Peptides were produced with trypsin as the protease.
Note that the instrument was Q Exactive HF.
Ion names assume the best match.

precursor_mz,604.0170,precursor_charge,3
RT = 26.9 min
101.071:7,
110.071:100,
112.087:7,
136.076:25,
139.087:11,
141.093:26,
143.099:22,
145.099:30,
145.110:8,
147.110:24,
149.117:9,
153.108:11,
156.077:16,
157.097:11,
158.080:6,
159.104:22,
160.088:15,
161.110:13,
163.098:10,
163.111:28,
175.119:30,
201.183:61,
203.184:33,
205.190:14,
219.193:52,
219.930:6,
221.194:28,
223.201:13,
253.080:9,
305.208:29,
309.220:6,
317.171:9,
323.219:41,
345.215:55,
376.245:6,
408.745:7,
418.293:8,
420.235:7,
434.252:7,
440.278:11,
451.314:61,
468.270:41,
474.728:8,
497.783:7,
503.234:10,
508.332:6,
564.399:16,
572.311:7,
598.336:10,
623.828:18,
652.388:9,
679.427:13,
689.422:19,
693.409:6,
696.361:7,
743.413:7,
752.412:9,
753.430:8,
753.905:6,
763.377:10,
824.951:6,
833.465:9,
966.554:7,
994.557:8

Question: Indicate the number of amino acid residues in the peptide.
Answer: 10 residues long.

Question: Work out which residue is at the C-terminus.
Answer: Lysine, K.

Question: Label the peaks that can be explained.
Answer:
mz,ion
451.31,y1
564.40,y2
679.43,y3
408.75,y4^2+
689.42,b3
345.22,b3^2+
994.56,b6
497.78,b6^2+
623.83,b8^2+
598.34,precursor-NH3^3+
110.07,immonium H
112.09,immonium R-NH3
136.08,immonium Y

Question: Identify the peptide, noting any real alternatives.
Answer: (itraq8)-RLN(deam)AAYHDLK(itraq8) (secure, 98%)

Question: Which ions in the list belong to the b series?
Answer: b3, b6 and b8.

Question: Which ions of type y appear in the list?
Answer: y1, y2, y3 and y4.

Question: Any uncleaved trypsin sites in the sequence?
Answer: missed=1; after R1.

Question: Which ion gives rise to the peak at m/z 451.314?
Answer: Ion y1 is the peak at m/z 451.314: the last residue (K), charge 1+.